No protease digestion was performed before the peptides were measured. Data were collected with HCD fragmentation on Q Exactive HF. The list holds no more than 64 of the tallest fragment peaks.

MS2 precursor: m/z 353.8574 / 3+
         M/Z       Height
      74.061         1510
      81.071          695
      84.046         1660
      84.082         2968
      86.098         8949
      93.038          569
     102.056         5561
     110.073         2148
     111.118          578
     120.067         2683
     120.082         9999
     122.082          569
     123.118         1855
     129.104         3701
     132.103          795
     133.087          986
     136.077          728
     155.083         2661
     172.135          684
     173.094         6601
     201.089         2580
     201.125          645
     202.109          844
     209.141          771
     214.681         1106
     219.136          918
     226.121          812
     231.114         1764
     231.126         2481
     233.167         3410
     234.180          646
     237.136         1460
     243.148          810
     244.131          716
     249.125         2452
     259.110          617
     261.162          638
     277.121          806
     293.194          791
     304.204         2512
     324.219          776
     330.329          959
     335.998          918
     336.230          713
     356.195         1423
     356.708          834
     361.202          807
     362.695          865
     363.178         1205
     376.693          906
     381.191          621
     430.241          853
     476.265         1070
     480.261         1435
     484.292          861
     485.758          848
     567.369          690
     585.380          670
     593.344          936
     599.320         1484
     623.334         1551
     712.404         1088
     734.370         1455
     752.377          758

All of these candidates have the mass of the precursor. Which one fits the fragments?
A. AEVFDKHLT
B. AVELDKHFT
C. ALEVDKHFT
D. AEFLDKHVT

Option: D; peptide: AEFLDKHVT.

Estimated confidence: 99%
Annotation:
74.061 imm T
84.046 imm E-H2O
84.082 imm K-NH3
86.098 imm L/I
102.056 y1-H2O
110.073 imm H
120.067 y1
120.082 imm F
173.094 a2
201.089 b2
201.125 y2-H2O
209.141 int. HV-CO
219.136 y2
233.167 int. FL-CO
237.136 int. HV
244.131 int. DK
249.125 int. EF-CO
259.110 int. EF-H2O
261.162 int. FL
277.121 int. EF
356.195 y3
356.708 y6(2+)
381.191 int. DKH
430.241 y7(2+)
480.261 int. DKHV
484.292 y4
485.758 y8-H2O(2+)
599.320 y5
712.404 y6